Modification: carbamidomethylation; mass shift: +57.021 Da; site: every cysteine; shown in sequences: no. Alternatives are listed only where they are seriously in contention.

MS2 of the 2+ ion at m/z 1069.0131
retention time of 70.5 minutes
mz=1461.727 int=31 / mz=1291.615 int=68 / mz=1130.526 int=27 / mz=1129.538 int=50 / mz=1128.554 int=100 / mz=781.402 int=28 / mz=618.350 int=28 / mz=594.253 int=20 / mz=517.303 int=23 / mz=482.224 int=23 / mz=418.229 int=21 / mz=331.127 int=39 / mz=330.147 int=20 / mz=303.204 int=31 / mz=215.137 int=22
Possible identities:
1) ITDNMTGIYPSYYTVDGVK (near certain, 99%)
Chemical formula: C96H145N21O32S; Monoisotopic mass: 2136.0085 Da; Error: +1.5 ppm; Share of listed intensity explained: 74%; Neutral mass: 2136.012 Da; Stretches of unproven order: I1-T2, D3-T6, G7-I8, P10-Y12, G17-K19
Peak assignments: 215.137 = b2, 303.204 = y3, 331.127 = internal-TDN, 418.229 = y4, 517.303 = y5, 618.350 = y6, 781.402 = y7, 1128.554 = y10, 1291.615 = y11, 1461.727 = y13

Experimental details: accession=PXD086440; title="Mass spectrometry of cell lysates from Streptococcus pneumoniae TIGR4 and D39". Species in the dataset: Streptococcus pneumoniae TIGR4 and Streptococcus pneumoniae D39. Filtered lysates separated on Superdex 75 SEC; fractions 4-5 concentrated (10 kDa cutoff), run on 12% SDS-PAGE, Coomassie-stained bands excised and trypsin-digested; LC-MS/MS on Q Exactive HF. enzyme=trypsin. The instrument in this experiment was Q Exactive HF.